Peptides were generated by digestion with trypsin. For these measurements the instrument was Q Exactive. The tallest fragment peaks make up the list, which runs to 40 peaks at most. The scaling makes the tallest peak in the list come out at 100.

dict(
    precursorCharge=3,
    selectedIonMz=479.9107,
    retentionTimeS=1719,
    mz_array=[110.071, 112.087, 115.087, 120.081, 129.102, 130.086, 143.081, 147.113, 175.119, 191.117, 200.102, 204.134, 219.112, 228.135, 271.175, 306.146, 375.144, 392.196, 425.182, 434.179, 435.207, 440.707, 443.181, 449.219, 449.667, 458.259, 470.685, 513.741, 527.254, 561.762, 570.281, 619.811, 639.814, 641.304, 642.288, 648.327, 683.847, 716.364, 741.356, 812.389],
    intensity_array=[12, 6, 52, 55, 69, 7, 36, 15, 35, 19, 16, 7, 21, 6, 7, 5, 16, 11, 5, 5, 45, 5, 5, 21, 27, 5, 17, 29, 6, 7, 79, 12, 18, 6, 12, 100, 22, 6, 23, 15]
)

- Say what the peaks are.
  {"175.119": "y1 +R", "392.196": "y6²⁺", "449.219": "y7²⁺ +N", "513.741": "y8²⁺ +E", "570.281": "y9²⁺ +L", "619.811": "y10²⁺ +V", "648.327": "y11²⁺ +G", "683.847": "y12²⁺ +A", "143.081": "b2 +AA", "200.102": "b3 +G", "440.707": "y7-NH3²⁺", "561.762": "y9-NH3²⁺", "639.814": "y11-NH3²⁺", "115.087": "a2", "228.135": "internal AGV", "110.071": "imm(H)", "112.087": "imm(R-NH3)"}

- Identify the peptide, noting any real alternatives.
  1. AAGVLENHEEGRR, confident, 99%

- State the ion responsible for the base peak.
  m/z 648.327 is y11²⁺: the last 11 residues (GVLENHEEGRR), charge 2+.

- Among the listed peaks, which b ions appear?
  b2 and b3.